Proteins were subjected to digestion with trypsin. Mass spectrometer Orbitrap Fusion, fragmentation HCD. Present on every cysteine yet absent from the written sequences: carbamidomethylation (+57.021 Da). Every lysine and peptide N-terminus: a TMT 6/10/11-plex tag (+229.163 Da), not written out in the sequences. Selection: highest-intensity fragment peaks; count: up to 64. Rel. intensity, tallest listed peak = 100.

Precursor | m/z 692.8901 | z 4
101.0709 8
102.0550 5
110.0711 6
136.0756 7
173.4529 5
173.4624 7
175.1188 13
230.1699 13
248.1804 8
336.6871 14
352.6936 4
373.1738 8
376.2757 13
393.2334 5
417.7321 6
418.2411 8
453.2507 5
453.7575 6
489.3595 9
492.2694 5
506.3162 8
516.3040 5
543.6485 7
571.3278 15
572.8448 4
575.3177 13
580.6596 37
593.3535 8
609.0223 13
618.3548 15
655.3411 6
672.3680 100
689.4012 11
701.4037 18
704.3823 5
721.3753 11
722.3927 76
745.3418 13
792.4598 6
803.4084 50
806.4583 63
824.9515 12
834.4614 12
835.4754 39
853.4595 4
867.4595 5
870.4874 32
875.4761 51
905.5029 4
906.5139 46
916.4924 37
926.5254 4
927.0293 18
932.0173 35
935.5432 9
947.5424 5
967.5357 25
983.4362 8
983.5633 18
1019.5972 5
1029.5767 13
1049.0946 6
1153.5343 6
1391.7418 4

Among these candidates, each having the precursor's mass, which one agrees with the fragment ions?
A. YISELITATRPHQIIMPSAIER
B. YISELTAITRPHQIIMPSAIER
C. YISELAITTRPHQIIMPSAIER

Select C (YISELAITTRPHQIIMPSAIER). Ion types: b and y; matched: 23 for A, 23 for B and 27 for C.

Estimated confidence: 0.99
Fragment annotation:
* 101.0709 = Imm-Q
* 102.0550 = Imm-E
* 110.0711 = Imm-H
* 136.0756 = Imm-Y
* 175.1188 = y1+
* 230.1699 = whole tag
* 336.6871 = y6++
* 393.2334 = b1+
* 492.2694 = int TRPH
* 506.3162 = b2+
* 575.3177 = y5+
* 580.6596 = b13+++
* 593.3535 = b3+
* 618.3548 = b14+++
* 655.3411 = y6-NH3+
* 672.3680 = y6+
* 689.4012 = b10++
* 704.3823 = b4-H2O+
* 722.3927 = b4+
* 803.4084 = y7+
* 806.4583 = b12++
* 824.9515 = y14++
* 835.4754 = b5+
* 870.4874 = b13++
* 875.4761 = y15++
* 906.5139 = b6+
* 916.4924 = y8+
* 927.0293 = b14++
* 932.0173 = y16++
* 967.5357 = y17++
* 983.5633 = b15++
* 1019.5972 = b7+
* 1029.5767 = y9+
* 1049.0946 = b16++
* 1391.7418 = y12+